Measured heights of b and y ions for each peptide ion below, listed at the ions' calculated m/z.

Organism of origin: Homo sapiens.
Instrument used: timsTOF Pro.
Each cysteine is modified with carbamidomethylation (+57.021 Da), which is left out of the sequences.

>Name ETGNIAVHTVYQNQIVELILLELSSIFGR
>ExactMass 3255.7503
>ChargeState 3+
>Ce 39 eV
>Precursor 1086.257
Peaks
379.209 = 266 y3+
402.162 = 333 b4+
492.293 = 999 y4+
579.325 = 383 y5+
666.357 = 216 y6+
714.349 = 444 b13++
778.379 = 533 b14++
779.441 = 427 y7+
884.455 = 361 b16++
908.484 = 627 y8+
948.976 = 616 b17++
972.562 = 150 y17++
1005.518 = 461 b18++
1021.568 = 666 y9+
1022.527 = 189 b10+
1036.591 = 466 y18++
1062.060 = 355 b19++
1118.602 = 50 b20++
1134.652 = 250 y10+
1175.144 = 782 b21++
1239.666 = 433 b22++

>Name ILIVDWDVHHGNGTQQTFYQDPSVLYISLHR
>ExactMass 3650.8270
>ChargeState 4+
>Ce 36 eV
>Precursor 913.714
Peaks
340.259 = 623 b3+
394.724 = 999 y6++
512.294 = 68 y4+
592.843 = 586 y10++
788.441 = 473 y6+
843.423 = 668 b15++
957.977 = 766 b17++
1177.072 = 315 b20++

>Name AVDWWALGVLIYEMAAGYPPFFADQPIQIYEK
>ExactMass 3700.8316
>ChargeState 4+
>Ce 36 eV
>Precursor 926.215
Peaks
286.140 = 292 b3+
439.219 = 745 y3+
445.753 = 999 y7++
472.219 = 425 b4+
552.303 = 226 y4+
658.298 = 226 b5+
676.348 = 519 y11++
680.361 = 392 y5+
729.336 = 254 b6+
842.420 = 287 b7+
846.935 = 723 y14++
890.498 = 409 y7+
899.441 = 127 b8+
928.467 = 348 y15++
956.978 = 326 y16++
992.496 = 475 y17++
998.509 = 684 b9+
1028.015 = 359 y18++
1111.594 = 304 b10+
1133.584 = 188 y9+
1158.056 = 425 y20++
1204.621 = 260 y10+
1352.672 = 331 y23++

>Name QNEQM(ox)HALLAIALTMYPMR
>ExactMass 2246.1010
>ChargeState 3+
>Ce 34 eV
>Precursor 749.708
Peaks
403.212 = 567 y3+
428.174 = 597 b7++
484.716 = 999 b8++
541.258 = 641 b9++
548.288 = 738 y9++
566.276 = 350 y4+
576.777 = 879 b10++
633.319 = 485 b11++
647.245 = 567 b5+
668.838 = 924 b12++
697.316 = 455 y5+
775.903 = 932 b14++
798.364 = 977 y6+
855.341 = 462 b7+
911.448 = 663 y7+
968.425 = 388 b8+
982.485 = 701 y8+
1003.007 = 186 y17++
1081.510 = 239 b9+
1095.569 = 186 y9+
1166.606 = 313 y10+
1336.668 = 194 b12+

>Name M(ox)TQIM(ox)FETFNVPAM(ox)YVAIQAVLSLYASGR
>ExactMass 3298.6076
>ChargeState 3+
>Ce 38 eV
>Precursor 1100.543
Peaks
319.172 = 769 y3+
490.233 = 338 b4+
553.273 = 381 y5+
637.268 = 999 b5+
666.357 = 776 y6+
753.389 = 970 y7+
784.337 = 424 b6+
866.473 = 230 y8+
913.379 = 266 b7+
963.511 = 683 y18++
965.541 = 424 y9+
1014.427 = 489 b8+
1036.579 = 302 y10+
1161.495 = 388 b9+
1164.637 = 388 y11+
1277.721 = 402 y12+
1348.758 = 560 y13+
1374.607 = 532 b11+